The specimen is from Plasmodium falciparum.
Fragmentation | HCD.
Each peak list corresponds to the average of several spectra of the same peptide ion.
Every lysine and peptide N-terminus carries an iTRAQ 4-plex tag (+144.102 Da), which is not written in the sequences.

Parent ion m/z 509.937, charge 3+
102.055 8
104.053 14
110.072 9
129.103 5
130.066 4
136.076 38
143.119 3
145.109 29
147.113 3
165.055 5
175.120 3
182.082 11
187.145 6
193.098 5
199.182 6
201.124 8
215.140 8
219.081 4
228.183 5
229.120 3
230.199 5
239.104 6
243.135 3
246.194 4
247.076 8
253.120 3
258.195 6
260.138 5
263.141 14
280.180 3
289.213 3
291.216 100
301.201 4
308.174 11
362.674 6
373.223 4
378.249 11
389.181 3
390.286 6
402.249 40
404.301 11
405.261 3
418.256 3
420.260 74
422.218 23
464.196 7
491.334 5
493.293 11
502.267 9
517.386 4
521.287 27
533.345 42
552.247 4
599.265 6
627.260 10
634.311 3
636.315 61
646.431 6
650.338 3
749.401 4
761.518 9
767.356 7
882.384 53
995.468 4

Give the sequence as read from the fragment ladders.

Taking the precursor at m/z 509.937 with its charge of 3+, we get a neutral mass of 1526.789 Da.

y ions read from the C-terminal end; the starting point is water plus a proton (19.018):
y1 291.216: +272.198 = K(+144.10)
y2 420.260: +129.044 = E
y3 533.345: +113.085 = L/I
y4 646.431: +113.086 = L/I
Spacing between the final y ion and MH+: 881.37 = a gap of unknown composition

With a proton (1.007) as the starting point, the b ladder from the N-terminus reads:
b1 308.174: +307.167 = Y with the terminal +144.10
b2 422.218: +114.044 = N
b3 521.287: +99.069 = V
b4 636.315: +115.028 = D
b5 767.356: +131.041 = M
b6 882.384: +115.028 = D
b7 995.468: +113.084 = L/I
What is left from the last b ion to MH+ less water: 514.32 = a gap of unknown composition

Peptide match YNVDMDLLEK; calc. mass 1526.789 Da. The masses do not tell L from I, so that choice is not read from the ladders.

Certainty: 0.99
Peak identities: 291.216 is y1, 420.260 is y2, 636.315 is b4, 882.384 is b6, 533.345 is y3, 402.249 is y2-H2O, 136.076 is Imm-Y, 145.109 is cleaved tag, 521.287 is b3, 422.218 is b2, 104.053 is Imm-M, 308.174 is b1, 493.293 is a3, 215.140 is int LE-CO, 201.124 is int DL-CO, 102.055 is Imm-E, 247.076 is int DM, 767.356 is b5, 646.431 is y4, 219.081 is int DM-CO, 995.468 is b7, 243.135 is int LE, 229.120 is int DL, 280.180 is a1